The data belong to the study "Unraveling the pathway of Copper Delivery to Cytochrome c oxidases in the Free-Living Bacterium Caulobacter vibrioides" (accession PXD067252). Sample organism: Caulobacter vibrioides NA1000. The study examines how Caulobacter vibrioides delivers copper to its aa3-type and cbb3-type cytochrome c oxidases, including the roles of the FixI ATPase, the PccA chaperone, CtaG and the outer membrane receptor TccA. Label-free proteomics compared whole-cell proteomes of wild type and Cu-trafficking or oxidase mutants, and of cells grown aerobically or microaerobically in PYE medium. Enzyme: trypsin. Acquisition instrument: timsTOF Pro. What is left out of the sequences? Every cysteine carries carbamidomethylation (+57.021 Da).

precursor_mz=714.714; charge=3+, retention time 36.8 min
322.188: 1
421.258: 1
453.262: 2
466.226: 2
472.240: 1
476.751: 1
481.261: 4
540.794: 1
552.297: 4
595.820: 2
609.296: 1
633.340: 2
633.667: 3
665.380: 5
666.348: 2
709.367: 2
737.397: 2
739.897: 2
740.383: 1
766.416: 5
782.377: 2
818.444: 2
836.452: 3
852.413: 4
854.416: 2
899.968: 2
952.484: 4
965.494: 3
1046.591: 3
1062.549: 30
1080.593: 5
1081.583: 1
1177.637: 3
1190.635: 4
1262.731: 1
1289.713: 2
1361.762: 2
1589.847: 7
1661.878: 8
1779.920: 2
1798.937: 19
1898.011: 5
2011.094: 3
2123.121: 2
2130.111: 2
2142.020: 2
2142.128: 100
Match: MLVHAITADKPLADLSMSTK (confidence 99%)
Modifications: none | Elemental formula: C93H160N24O29S2 | Monoisotopic mass: 2141.1224 Da | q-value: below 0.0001 | Protein match: Patatin-like phospholipase (CCNA_03494, A0A0H3CD81) | Observed mass: 2141.120 Da
Identified fragments: internal-HAI at 322.188; internal-LVHA at 421.258; a4 at 453.262; y4 at 466.226; b9^2+ at 476.751; b4 at 481.261; b10^2+ at 540.794; b5 at 552.297; y11^2+ at 595.820; y18^3+ at 633.340; b6 at 665.380; y6 at 666.348; b7 at 766.416; y8 at 852.413; y17^2+ at 899.968; b9 at 952.484; y9 at 965.494; y10 at 1062.549; b10 at 1080.593; b11 at 1177.637; y11 at 1190.635; b13 at 1361.762; b15 at 1589.847; y16 at 1661.878; y17 at 1798.937; y18 at 1898.011; y19 at 2011.094; parent at 2142.128